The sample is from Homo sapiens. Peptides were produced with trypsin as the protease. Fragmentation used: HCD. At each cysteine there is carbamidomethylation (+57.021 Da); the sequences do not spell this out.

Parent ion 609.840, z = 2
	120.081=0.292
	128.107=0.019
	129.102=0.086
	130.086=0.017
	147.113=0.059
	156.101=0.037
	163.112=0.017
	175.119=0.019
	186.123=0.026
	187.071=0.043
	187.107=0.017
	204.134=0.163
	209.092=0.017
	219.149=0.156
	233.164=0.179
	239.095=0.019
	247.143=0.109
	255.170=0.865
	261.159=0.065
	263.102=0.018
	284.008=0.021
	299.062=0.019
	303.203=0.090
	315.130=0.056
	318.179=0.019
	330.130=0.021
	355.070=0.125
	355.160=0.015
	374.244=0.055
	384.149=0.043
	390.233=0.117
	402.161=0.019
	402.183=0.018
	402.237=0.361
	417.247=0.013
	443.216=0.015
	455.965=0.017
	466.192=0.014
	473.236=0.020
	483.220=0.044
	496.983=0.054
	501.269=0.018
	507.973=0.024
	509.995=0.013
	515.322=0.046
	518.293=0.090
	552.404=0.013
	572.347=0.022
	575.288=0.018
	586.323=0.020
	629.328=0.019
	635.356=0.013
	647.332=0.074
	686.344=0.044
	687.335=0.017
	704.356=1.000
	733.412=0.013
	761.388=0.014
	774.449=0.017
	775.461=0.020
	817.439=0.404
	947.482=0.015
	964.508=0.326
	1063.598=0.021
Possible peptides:
1. [Acetyl]-LVFLGEQSVGK (almost certain, 99%)
Chemical formula: C56H91N13O17
Share of listed intensity explained: 88%
Precursor neutral mass: 1217.665 Da
Peak annotations: 120.081 (F immonium); 128.107 (a1); 129.102 (y1-H2O); 130.086 (y1-NH3); 147.113 (y1); 156.101 (b1); 186.123 (y2-H2O); 187.071 (int. GE); 187.107 (y2-NH3); 204.134 (y2); 219.149 (int. VF-CO); 233.164 (int. FL-CO); 247.143 (int. VF); 255.170 (b2); 261.159 (int. FL); 303.203 (y3); 315.130 (int. GEQ); 318.179 (int. FLG); 374.244 (a3); 390.233 (y4); 402.161 (int. GEQS); 402.237 (b3); 417.247 (int. VFLG); 501.269 (y5-NH3); 515.322 (b4); 518.293 (y5); 572.347 (b5); 629.328 (y6-H2O); 647.332 (y6); 686.344 (y7-H2O); 687.335 (y7-NH3); 704.356 (y7); 817.439 (y8); 947.482 (y9-NH3); 964.508 (y9)